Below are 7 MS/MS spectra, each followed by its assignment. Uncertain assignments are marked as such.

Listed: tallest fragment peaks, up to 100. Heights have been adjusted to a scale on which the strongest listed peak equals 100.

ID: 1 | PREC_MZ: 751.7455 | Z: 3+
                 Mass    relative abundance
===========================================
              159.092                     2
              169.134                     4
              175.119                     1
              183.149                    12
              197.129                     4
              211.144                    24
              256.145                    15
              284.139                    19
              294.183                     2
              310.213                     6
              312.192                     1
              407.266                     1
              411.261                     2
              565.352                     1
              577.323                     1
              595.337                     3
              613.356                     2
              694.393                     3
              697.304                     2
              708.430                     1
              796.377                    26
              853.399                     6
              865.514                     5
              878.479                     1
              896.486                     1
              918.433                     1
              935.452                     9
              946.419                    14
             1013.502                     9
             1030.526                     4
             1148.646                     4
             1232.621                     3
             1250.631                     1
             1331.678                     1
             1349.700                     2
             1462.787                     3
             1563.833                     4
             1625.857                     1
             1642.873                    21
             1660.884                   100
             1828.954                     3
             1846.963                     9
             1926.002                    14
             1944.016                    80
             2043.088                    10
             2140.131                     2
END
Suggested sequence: unknown
Neutral mass: 2252.215 Da

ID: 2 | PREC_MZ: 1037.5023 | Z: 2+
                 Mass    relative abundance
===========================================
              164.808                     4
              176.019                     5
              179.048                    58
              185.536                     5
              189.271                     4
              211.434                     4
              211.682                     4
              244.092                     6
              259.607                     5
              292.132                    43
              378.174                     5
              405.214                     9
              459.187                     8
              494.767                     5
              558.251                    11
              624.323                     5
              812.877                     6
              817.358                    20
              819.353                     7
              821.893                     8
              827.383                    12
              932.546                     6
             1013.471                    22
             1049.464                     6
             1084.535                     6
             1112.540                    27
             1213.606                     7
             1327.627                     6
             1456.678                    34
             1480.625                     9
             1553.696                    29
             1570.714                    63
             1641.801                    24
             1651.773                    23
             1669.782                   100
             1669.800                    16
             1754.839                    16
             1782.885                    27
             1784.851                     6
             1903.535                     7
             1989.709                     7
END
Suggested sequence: YQILDDIAEVSNNLDSIK and an aluminium ion in place of three protons (+23.958 Da), position not fixed by the fragments - very low, 25%
Neutral mass: 2072.990 Da
Fragment annotation: 292.132 b2; 405.214 b3; 827.383 y7; 1013.471 y9; 1651.773 y15-H2O; 1669.782 y15; 1782.885 y16

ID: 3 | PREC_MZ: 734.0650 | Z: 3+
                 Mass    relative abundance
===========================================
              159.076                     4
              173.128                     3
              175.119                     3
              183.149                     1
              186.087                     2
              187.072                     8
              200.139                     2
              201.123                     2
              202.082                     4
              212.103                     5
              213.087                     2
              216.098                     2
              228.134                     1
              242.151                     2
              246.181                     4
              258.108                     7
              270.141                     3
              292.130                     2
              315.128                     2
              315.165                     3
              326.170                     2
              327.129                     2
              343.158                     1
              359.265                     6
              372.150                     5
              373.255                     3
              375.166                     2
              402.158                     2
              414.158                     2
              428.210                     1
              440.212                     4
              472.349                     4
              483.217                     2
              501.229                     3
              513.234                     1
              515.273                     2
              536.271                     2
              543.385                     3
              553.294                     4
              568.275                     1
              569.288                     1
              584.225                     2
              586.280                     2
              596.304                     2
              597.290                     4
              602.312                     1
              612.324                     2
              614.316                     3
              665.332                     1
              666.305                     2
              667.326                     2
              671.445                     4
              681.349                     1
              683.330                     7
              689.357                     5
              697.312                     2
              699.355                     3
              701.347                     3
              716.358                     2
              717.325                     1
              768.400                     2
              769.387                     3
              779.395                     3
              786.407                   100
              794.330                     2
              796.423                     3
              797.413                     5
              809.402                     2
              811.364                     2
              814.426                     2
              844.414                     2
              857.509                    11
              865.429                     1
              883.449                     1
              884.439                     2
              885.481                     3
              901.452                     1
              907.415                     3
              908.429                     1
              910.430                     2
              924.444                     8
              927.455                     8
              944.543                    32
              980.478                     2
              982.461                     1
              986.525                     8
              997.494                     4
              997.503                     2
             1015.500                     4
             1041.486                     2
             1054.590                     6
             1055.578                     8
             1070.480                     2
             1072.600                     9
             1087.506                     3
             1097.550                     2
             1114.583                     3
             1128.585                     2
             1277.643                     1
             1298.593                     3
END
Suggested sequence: VGNTELSISNLQSADQALLVK - medium, 75%
Neutral mass: 2199.173 Da
Fragment annotation: 246.181 y2; 315.128 internal-ADQ; 315.165 internal-ISN; 359.265 y3; 428.210 internal-DQAL; 472.349 y4; 483.217 b5-H2O; 501.229 b5; 543.385 y5; 596.304 b6-H2O; 597.290 b6-NH3; 614.316 b6; 671.445 y6; 683.330 b7-H2O; 701.347 b7; 796.423 b8-H2O; 797.413 b8-NH3; 814.426 b8; 857.509 y8; 883.449 b9-H2O; 884.439 b9-NH3; 901.452 b9; 944.543 y9; 997.494 b10-H2O; 1015.500 b10; 1054.590 y10-H2O; 1055.578 y10-NH3; 1072.600 y10; 1128.585 b11

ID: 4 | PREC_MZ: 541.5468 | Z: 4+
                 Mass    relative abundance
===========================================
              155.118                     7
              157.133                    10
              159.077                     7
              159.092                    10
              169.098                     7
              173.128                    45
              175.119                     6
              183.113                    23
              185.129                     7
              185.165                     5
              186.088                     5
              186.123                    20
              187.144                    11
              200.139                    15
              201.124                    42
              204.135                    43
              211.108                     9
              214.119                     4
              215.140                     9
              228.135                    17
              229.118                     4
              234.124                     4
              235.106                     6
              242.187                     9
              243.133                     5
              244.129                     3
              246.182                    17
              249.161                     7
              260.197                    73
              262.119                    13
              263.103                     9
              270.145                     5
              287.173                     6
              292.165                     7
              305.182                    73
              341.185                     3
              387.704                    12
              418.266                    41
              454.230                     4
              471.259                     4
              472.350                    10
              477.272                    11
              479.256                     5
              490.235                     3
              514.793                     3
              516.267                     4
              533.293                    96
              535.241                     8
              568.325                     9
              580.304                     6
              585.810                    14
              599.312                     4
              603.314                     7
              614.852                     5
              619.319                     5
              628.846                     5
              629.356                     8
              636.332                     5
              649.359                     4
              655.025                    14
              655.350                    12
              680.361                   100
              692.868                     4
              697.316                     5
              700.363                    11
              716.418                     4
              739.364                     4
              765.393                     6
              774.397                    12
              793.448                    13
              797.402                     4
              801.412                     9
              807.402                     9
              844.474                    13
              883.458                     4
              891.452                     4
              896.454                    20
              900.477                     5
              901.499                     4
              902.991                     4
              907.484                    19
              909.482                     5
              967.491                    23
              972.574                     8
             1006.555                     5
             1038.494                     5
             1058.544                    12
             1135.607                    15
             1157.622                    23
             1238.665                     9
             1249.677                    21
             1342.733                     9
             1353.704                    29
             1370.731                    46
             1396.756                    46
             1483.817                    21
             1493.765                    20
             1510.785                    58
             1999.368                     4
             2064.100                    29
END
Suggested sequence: VTSAKE[+57.0215]NIKEVNIFDITGK - low, 45% or VTSAK[+57.0215]ENIKEVNIFDITGK - very low, 25%
The peaks do not settle the modification site.
Neutral mass: 2162.158 Da
Fragment annotation, assuming the first: 159.077 internal-SA; 173.128 a2; 183.113 b2-H2O; 186.123 y2-H2O; 187.144 internal-IT-CO; 200.139 internal-AK; 201.124 b2; 204.135 y2; 211.108 internal-EV-H2O; 214.119 internal-VN; 215.140 internal-IT; 228.135 internal-NI; 229.118 internal-EV; 235.106 internal-FD-CO; 242.187 internal-IK; 263.103 internal-FD; 270.145 b3-H2O; 287.173 y3-H2O; 305.182 y3; 341.185 b4-H2O; 418.266 y4; 471.259 internal-KEVN; 514.793 b9^2; 516.267 y5-NH3; 533.293 y5; 628.846 b11^2; 655.025 y17^3; 655.350 b6-H2O; 680.361 y6; 793.448 y7; 883.458 b8-NH3; 900.477 b8; 902.991 y15^2; 907.484 y8; 1006.555 y9; 1135.607 y10; 1157.622 b10; 1238.665 b11-H2O; 1342.733 a12; 1353.704 b12-NH3; 1370.731 b12; 1483.817 b13; 2064.100 y18

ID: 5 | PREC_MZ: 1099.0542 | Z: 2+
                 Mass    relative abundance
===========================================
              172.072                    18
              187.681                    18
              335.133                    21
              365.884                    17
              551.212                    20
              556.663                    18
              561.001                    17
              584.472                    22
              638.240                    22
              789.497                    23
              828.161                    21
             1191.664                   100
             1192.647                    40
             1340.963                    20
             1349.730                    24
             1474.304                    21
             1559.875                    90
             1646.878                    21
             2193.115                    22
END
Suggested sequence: [+57.0215]-GGYSESPLGTPALALVDTYTK - low, 40%
Neutral mass: 2196.094 Da
Fragment annotation: 172.072 b2; 335.133 b3; 551.212 b5; 638.240 b6; 1191.664 y11; 1349.730 y13; 1559.875 y15; 1646.878 y16

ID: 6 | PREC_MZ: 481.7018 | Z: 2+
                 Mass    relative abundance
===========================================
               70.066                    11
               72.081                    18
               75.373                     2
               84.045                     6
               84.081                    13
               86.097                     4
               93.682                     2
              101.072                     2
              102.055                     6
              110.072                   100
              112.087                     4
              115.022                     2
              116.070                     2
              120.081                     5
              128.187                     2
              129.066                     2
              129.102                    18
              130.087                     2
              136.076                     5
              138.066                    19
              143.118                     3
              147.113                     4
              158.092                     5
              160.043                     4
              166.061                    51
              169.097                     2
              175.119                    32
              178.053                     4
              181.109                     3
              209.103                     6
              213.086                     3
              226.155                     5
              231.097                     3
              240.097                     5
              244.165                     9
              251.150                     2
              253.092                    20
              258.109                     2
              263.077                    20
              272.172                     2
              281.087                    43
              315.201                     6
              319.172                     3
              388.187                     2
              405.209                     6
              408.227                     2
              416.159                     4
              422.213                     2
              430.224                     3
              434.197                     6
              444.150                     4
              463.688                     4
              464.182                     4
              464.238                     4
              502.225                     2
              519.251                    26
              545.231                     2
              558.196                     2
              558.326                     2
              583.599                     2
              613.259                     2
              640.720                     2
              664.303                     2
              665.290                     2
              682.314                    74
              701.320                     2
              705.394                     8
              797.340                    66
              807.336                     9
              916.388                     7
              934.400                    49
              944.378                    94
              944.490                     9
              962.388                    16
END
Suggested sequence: [+27.9949]-HDYNTER - fairly high, 85%
Molecular formula: C39H55N13O16 | Monoisotopic mass: 961.3890 Da | Protein: Small ribosomal subunit protein uS15 (rpsO, A5FJZ2) | Neutral mass: 961.389 Da
Fragment annotation: 84.045 E-H2O immonium; 102.055 E immonium; 110.072 H immonium; 112.087 R-NH3 immonium; 136.076 Y immonium; 138.066 a1; 158.092 y1-NH3; 166.061 b1; 175.119 y1; 213.086 internal-TE-H2O; 231.097 internal-TE; 253.092 a2; 263.077 b2-H2O; 281.087 b2; 405.209 y3; 416.159 a3; 444.150 b3; 502.225 y4-NH3; 519.251 y4; 558.196 b4; 664.303 y5-H2O; 665.290 y5-NH3; 682.314 y5; 797.340 y6; 962.388 p

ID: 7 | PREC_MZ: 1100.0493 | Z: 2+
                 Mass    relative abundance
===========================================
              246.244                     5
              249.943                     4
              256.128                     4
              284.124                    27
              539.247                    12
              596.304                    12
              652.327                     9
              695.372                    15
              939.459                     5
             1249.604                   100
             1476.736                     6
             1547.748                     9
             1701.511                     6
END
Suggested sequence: [+27.9949]-NLPGEIAQVPVDEQETYLR - low, 40%
Neutral mass: 2198.084 Da
Fragment annotation: 256.128 b2; 284.124 internal-PGE; 539.247 b5; 596.304 internal-PGEIAQ; 652.327 b6; 1249.604 y10; 1476.736 y12; 1547.748 y13

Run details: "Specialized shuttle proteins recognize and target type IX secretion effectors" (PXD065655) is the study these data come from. Organism: Flavobacterium johnsoniae. Cells cross-linked with DSSO, lysed in DDM, anti-GFP agarose pull-down, short SDS-PAGE stacking, in-gel trypsin digest; nanoLC C18 50 cm, Q Exactive Plus, data-dependent top-10 HCD, label-free quantification. Cleaved with trypsin. Instrument of acquisition: Q Exactive Plus. Multiply charged fragments may be listed at their singly charged m/z, since the data were charge-deconvoluted.